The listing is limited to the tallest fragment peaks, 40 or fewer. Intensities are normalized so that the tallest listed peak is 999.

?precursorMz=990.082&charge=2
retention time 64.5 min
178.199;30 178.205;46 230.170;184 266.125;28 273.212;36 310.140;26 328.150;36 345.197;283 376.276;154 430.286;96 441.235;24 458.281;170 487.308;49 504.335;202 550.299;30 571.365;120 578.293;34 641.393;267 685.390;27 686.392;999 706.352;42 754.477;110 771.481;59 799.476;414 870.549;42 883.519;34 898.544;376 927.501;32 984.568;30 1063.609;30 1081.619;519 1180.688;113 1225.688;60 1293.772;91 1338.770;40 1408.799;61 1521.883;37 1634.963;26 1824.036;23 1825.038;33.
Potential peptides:
- (+229.16)-DILDIVPTEIHQK(+229.16) (99%)
Mods: a TMT 6/10/11-plex tag on the N-terminus and a TMT 6/10/11-plex tag on K13
Molecular formula: C84[13C]8H153N19[15N]2O26
Theoretical neutral mass: 1978.1505 Da
Share of listed intensity explained: 95%
Cleavages seen: 12 of 12
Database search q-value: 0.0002
Neutral mass: 1978.149 Da
Peak labels:
376.276: y1
504.335: y2
641.393: y3
754.477: y4
883.519: y5
984.568: y6
1081.619: y7
1180.688: y8
1293.772: y9
1408.799: y10
1521.883: y11
1634.963: y12
345.197: b1
458.281: b2
571.365: b3
686.392: b4
799.476: b5
898.544: b6
1225.688: b9
1338.770: b10
487.308: y2-NH3
1063.609: y7-H2O
430.286: a2
771.481: a5
870.549: a6
266.125: internal HQ
310.140: internal PTE-H2O
328.150: internal PTE
441.235: internal PTEI
578.293: internal PTEIH
706.352: internal PTEIHQ
230.170: intact tag

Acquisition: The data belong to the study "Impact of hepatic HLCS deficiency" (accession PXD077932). The biological material was derived from Mus musculus. Sample conditions: run type: fraction series; material: liver; genotype: Hlcs floxed; time: 24 h fasted; tmt mix: eGFP-injected control and iCre-injected Hlcs liver knockout; fraction: 7. The peptides result from digestion with trypsin. For these measurements the instrument was Orbitrap Fusion Lumos and fragmentation was done by HCD.